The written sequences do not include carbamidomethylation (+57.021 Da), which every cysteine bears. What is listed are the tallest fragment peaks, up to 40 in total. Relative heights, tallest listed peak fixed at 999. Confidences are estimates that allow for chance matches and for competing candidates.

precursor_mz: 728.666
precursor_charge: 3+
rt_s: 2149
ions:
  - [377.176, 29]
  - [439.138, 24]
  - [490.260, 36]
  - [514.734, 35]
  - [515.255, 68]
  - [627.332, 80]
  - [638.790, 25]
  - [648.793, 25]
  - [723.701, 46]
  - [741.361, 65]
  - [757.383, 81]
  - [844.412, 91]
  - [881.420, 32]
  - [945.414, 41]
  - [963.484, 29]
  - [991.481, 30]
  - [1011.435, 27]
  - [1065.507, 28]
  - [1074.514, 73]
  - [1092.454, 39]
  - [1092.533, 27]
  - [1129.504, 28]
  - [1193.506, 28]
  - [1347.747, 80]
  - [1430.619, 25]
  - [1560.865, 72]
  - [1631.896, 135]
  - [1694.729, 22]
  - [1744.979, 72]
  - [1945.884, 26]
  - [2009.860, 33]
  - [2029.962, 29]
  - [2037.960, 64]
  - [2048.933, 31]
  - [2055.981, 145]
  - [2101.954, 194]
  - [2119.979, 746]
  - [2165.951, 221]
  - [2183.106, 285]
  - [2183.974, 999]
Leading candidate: RAETGLESFTM(ox)GM(ox)NHLSDR - 99%
Modified residues: oxidation on M11 and oxidation on M13; Elemental formula: C88H142N28O33S2; Monoisotopic mass: 2182.9736 Da; Share of listed intensity explained: 43%; Bonds covered: 11 of 18; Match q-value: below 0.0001; Precursor neutral mass: 2182.976 Da; Stretches of unproven order: R1-G5, L6-E7, N14-H15, S17-D18
Peak assignments:
* 377.176 = y3
* 490.260 = y4
* 515.255 = b5
* 648.793 = b12²⁺
* 741.361 = y6
* 757.383 = b7
* 844.412 = b8
* 881.420 = y8-CH4SO
* 945.414 = y8
* 963.484 = a9
* 991.481 = b9
* 1074.514 = b10-H2O
* 1092.454 = y9
* 1092.533 = b10
* 1129.504 = y10-CH4SO
* 1193.506 = y10
* 1694.729 = b15
* 2009.860 = b18
* 2183.974 = prec

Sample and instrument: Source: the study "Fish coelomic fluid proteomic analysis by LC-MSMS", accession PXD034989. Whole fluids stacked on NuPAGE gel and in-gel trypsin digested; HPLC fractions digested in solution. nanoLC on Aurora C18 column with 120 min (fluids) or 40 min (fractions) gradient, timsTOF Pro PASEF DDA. The sample was digested using trypsin. What were the spectra measured on? timsTOF Pro.